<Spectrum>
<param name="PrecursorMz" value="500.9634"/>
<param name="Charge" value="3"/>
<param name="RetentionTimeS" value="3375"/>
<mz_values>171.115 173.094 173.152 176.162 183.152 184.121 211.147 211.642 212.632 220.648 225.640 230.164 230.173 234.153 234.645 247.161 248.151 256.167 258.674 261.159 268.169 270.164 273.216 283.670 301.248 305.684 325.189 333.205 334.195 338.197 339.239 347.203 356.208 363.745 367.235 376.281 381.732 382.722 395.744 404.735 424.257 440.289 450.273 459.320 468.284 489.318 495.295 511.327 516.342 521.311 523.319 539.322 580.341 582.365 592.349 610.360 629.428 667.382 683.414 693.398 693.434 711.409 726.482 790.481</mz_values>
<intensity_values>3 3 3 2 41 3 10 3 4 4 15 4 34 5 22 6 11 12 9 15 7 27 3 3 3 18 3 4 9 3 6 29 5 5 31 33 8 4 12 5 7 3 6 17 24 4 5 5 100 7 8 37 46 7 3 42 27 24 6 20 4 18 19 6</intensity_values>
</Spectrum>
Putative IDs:
* [TMT6plex]-HTAATPLGM[Oxidation]K[TMT6plex] | confident
Calculated monoisotopic mass: 1499.8536 Da | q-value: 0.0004 | Protein match: Thioesterase superfamily protein (Dhaf_3066, B8G028) | Species: Desulfitobacterium hafniense
Explained peaks: 376.281 [y1], 523.319 [y2], 580.341 [y3], 693.434 [y4], 790.481 [y5], 395.744 [y5++], 367.235 [b1], 184.121 [b1++], 468.284 [b2], 234.645 [b2++], 539.322 [b3], 270.164 [b3++], 610.360 [b4], 305.684 [b4++], 711.409 [b5], 356.208 [b5++], 404.735 [b6++], 459.320 [y2-CH4SO], 516.342 [y3-CH4SO], 629.428 [y4-CH4SO], 726.482 [y5-CH4SO], 363.745 [y5-CH4SO++], 450.273 [b2-H2O], 225.640 [b2-H2O++], 521.311 [b3-H2O], 261.159 [b3-H2O++], 592.349 [b4-H2O], 693.398 [b5-H2O], 347.203 [b5-H2O++], 339.239 [a1], 440.289 [a2], 511.327 [a3], 582.365 [a4], 683.414 [a5], 495.295 [parent-NH3+++], 171.115 [internal LG], 173.094 [internal TA], 183.152 [internal PL-CO], 211.147 [internal PL], 268.169 [internal PLG], 230.173 [cleaved tag]

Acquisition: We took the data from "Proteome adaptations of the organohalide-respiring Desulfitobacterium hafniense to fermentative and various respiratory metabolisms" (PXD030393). organism=Desulfitobacterium hafniense DCB-2. The sample: strain: DCB-2; material: cells; extract: OFF-Gel peptide fraction; fraction: 12. Cleavage enzyme: trypsin. Peptides were fragmented with HCD and the spectra were recorded on Orbitrap Fusion Lumos.